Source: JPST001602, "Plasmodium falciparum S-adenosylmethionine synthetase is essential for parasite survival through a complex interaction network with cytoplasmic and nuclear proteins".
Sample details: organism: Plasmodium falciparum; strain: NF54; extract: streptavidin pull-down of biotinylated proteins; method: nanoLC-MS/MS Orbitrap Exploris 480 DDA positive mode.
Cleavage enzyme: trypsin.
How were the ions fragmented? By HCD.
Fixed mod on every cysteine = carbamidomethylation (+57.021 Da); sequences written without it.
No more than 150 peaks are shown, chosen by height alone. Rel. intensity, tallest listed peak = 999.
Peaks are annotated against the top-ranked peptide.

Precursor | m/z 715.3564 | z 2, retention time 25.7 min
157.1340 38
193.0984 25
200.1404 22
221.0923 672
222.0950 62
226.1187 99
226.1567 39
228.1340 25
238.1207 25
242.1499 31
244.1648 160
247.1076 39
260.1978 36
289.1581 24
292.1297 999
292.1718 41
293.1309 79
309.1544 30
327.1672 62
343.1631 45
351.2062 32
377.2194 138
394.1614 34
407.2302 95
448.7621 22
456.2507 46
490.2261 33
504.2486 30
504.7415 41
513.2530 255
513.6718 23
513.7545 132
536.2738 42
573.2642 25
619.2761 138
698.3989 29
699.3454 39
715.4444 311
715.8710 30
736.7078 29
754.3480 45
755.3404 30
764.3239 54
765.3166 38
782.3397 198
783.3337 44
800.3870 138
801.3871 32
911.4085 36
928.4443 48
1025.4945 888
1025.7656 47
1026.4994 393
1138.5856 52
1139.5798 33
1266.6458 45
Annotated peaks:
193.10	a2
221.09	b2
222.10	b2 isotope
226.12	internal PQ
226.16	y2-H2O
242.15	internal GAL
244.16	y2
292.13	b3
293.13	b3 isotope
309.15	internal PQT-H2O
327.17	internal PQT
394.16	internal TYE
407.23	y3
504.25	y8-H2O++
504.74	y8-NH3++
513.25	y8++
513.75	y8++ isotope
536.27	y4
619.28	internal PQTYE
699.35	y5
782.34	internal PQTYEY
800.39	y6
801.39	y6 isotope
911.41	y7-NH3
928.44	y7
1025.49	y8
1026.50	y8 isotope
1138.59	y9
1139.58	y9 isotope
1266.65	y11
Rank 1: YGALPQTYEYPK
Probability correct: 99%
Monoisotopic mass: 1428.6925 Da
Precursor error: +4.0 ppm
Share of listed intensity explained: 79%
Backbone bonds with an ion: 10 of 11
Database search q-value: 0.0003
Specificity: one end was not made by the enzyme
Residues whose order the peaks leave open: P11-K12